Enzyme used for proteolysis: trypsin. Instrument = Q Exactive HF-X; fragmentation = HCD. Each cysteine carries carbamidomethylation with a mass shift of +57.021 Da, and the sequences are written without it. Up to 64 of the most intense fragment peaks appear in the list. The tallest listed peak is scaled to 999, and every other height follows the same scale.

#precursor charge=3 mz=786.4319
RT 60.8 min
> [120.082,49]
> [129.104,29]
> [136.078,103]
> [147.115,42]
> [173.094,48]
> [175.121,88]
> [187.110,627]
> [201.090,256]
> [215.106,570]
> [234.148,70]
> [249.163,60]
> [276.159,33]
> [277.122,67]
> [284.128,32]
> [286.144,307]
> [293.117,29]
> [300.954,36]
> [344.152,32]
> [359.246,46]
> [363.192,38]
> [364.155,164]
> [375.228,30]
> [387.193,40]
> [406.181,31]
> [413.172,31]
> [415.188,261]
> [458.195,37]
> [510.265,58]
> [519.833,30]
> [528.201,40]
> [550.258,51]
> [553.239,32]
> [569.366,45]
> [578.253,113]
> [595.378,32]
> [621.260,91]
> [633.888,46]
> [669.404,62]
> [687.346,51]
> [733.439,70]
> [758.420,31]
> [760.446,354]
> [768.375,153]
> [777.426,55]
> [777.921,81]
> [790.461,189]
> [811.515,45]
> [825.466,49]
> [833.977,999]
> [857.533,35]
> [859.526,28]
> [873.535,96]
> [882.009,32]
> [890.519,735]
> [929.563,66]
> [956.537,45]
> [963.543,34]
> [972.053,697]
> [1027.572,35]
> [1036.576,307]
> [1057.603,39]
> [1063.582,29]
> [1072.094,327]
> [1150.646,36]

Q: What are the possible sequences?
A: DVAEYISNQAEVARPLLEAIR
Confidence: confident, 99%

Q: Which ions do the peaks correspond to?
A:
| m/z | ion |
|---|---|
| 136.078 | immonium Y |
| 173.094 | internal-AE-CO |
| 175.121 | y1+ |
| 187.110 | a2+ |
| 201.090 | internal-AE |
| 215.106 | b2+ |
| 286.144 | b3+ |
| 293.117 | internal-EY |
| 359.246 | y3+ |
| 364.155 | internal-AEY |
| 387.193 | a4+ |
| 415.188 | b4+ |
| 519.833 | y9++ |
| 550.258 | a5+ |
| 569.366 | y10++ |
| 578.253 | b5+ |
| 633.888 | y11++ |
| 669.404 | y12++ |
| 733.439 | y13++ |
| 790.461 | y14++ |
| 811.515 | y7+ |
| 825.466 | y15-NH3++ |
| 833.977 | y15++ |
| 882.009 | y16-NH3++ |
| 890.519 | y16++ |
| 963.543 | y17-NH3++ |
| 972.053 | y17++ |
| 1027.572 | y18-H2O++ |
| 1036.576 | y18++ |
| 1063.582 | y19-NH3++ |
| 1072.094 | y19++ |

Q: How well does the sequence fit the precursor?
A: The expected m/z is 786.4202, making the error +14.9 ppm.